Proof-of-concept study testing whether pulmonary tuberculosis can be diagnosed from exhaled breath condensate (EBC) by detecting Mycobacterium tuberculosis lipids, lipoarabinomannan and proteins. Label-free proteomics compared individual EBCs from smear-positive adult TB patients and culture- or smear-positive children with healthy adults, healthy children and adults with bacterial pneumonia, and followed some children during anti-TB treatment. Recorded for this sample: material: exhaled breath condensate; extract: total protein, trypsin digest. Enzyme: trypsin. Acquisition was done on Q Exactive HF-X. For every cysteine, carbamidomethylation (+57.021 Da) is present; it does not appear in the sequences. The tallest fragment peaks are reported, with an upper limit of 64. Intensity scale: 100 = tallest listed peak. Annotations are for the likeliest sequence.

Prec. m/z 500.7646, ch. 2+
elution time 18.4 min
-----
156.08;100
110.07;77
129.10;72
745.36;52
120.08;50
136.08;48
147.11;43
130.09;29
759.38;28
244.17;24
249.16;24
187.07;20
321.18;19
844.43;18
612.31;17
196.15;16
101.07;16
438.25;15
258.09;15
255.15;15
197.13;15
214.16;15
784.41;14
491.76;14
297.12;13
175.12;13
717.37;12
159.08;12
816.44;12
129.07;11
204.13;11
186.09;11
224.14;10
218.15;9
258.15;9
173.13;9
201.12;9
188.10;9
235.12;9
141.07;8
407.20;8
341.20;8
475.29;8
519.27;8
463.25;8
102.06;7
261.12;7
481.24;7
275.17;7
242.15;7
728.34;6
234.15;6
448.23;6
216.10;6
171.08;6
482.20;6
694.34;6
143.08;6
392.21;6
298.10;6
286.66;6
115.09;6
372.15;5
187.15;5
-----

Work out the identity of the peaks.
y1 at 147.11 | y2 at 204.13 | y3 at 341.20 | y4 at 438.25 | y6 at 612.31 | y7 at 759.38 | b2 at 242.15 | y1-H2O at 129.10 | y1-NH3 at 130.09 | b2-H2O at 224.14 | a1 at 101.07 | a2 at 214.16 | precursor-H2O++ at 491.76 | imm. H at 110.07 | imm. F at 120.08

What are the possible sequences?
QLFSSPHGK - 0.99

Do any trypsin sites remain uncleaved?
None present.

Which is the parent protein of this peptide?
Serotransferrin (TF, P02787, Homo sapiens), residues 302 to 310.